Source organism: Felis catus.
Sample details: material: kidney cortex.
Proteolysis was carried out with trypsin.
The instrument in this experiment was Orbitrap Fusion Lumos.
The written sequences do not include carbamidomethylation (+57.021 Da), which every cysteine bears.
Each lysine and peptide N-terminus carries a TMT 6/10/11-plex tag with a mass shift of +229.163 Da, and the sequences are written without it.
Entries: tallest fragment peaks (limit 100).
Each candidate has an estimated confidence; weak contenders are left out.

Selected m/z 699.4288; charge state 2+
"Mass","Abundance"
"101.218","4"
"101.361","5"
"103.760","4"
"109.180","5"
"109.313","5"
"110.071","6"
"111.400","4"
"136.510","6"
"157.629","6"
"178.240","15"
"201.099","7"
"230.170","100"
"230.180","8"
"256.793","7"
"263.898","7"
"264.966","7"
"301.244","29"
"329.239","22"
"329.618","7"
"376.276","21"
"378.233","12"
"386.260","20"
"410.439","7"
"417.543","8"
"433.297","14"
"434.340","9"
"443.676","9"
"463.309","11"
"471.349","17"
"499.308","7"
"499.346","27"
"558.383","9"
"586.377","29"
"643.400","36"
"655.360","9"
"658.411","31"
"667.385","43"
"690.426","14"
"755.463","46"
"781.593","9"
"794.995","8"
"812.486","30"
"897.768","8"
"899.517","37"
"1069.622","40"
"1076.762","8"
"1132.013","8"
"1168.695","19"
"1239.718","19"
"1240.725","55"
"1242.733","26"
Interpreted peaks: 376.276 y1 +K | 433.297 y2 +G | 658.411 y5 +PGA | 755.463 y6 +P | 378.233 y6++ | 812.486 y7 +G | 899.517 y8 +S | 1069.622 y10 +GL | 329.239 b1 +V | 386.260 b2 +G | 499.346 b3 +L | 586.377 b4 +S | 643.400 b5 +G | 301.244 a1 | 471.349 a3 | 558.383 a4 | 690.426 parent-H2O++ | 230.170 whole tag
Peptide matches:
#1 VGLSGPPGAGK, very strong
PTMs: only the fixed ones
Molecular formula: C57[13C]8H110N14[15N]2O17
Calculated mass: 1396.8444 Da
Error: -1.0 ppm
Protein: Metabolism of cobalamin associated A (MMAA, A0ABI7ZM88)
Position in protein: 205-215
Species: Felis catus
Residues the ladder does not order: P7-A9